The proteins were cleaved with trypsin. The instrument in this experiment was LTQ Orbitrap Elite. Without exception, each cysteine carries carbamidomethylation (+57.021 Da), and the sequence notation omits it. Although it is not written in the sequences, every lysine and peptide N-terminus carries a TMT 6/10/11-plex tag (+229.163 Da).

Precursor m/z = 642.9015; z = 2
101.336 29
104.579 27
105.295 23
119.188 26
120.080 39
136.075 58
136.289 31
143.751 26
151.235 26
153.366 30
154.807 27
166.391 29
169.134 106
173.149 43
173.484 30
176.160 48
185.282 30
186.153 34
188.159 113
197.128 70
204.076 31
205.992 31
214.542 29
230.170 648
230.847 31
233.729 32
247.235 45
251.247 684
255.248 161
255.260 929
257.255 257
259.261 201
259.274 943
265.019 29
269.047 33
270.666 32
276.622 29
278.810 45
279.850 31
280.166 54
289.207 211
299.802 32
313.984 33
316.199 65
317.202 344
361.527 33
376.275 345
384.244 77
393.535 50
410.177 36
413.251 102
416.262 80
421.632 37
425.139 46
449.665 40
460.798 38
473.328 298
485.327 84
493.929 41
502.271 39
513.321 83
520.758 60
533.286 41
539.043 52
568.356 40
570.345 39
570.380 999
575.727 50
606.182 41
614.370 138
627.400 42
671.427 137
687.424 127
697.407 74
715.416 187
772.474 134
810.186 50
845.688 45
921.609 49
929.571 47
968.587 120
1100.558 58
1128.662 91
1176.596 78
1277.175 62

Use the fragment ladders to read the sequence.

The precursor at m/z 642.9015, charge 2+, has a neutral mass of 1283.788 Da.

Series: y; read from: C-terminus; start: water plus a proton (19.018):
y1 376.275: +357.257 = K(+229.16)
y2 473.328: +97.053 = P
y3 570.380: +97.052 = P
y4 671.427: +101.047 = T
y5 772.474: +101.047 = T
y7 968.587: +196.113 = maybe P + V; order not shown
What remains between the final y ion and the whole peptide (MH+)? 316.21 = S with the terminal +229.16

Beginning at a proton (1.007), read the b ions from the N-terminus:
b1 317.202: +316.195 = S with the terminal +229.16
b3 513.321: +196.119 = maybe P + V; order not shown
b4 614.370: +101.049 = T
b5 715.416: +101.046 = T
The gap from the last b ion to the whole peptide (MH+, less water) is 551.37, which corresponds to an unresolved gap

Partial sequence: S{196.119}TTPPK.

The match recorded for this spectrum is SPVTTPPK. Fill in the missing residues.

PV accounts for the 196.119 gap (calc. 196.121).
The whole peptide comes to 1283.785 Da, against 1283.788 measured.

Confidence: 0.99
Peak assignments: cleaved tag at 230.170; a1 at 289.207; b1 at 317.202; y1 at 376.275; y2 at 473.328; a3 at 485.327; b3 at 513.321; y3 at 570.380; b4 at 614.370; y4 at 671.427; a5 at 687.424; b5-18 at 697.407; b5 at 715.416; y5 at 772.474; y7 at 968.587